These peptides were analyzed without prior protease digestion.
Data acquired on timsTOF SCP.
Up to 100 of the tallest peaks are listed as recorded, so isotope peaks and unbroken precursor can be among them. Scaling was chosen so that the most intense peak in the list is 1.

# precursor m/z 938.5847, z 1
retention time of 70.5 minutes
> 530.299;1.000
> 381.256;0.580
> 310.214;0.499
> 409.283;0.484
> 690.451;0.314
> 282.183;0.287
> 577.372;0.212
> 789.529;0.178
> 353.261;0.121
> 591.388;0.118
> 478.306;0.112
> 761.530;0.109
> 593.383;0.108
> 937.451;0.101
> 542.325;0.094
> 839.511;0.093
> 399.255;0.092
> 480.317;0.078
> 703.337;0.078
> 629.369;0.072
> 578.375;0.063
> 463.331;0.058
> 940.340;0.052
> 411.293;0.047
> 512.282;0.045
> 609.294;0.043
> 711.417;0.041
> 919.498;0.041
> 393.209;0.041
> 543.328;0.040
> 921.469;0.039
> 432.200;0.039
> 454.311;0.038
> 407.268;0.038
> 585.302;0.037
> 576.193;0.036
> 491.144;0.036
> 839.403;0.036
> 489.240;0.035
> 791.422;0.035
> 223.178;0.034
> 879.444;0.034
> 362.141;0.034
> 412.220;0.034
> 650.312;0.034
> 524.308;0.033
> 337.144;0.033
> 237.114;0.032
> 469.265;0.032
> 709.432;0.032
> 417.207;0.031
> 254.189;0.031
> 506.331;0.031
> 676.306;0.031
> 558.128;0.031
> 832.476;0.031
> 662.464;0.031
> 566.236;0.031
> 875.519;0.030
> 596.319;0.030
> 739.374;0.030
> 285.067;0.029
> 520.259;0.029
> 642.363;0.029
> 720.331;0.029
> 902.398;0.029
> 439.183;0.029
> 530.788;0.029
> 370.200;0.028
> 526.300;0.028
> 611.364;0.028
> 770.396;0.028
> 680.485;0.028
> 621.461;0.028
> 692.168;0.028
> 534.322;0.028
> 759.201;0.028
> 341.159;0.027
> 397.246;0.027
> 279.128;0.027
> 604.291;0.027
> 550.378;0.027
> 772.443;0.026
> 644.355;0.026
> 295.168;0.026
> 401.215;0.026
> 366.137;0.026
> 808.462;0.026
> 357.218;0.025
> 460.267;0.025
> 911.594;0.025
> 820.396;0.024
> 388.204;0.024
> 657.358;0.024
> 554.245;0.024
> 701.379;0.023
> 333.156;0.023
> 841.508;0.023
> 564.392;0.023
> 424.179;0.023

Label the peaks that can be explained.
530.299: y5; 629.369: y6; 839.511: y8; 310.214: b3; 409.283: b4; 506.331: b5; 577.372: b6; 690.451: b7; 789.529: b8; 662.464: a7; 761.530: a8; 282.183: int. PAL; 381.256: int. LVPA; 407.268: int. PLVP; 478.306: int. PLVPA; 591.388: int. PLVPAL; 578.375: b6 13C

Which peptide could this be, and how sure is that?
VPLVPALVM 0.99

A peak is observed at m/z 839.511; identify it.
Identity of m/z 839.511: y8 - the last 8 residues (PLVPALVM), charge 1+.

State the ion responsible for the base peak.
m/z 530.299 is identified as y5, representing the last 5 residues (PALVM), charge 1+.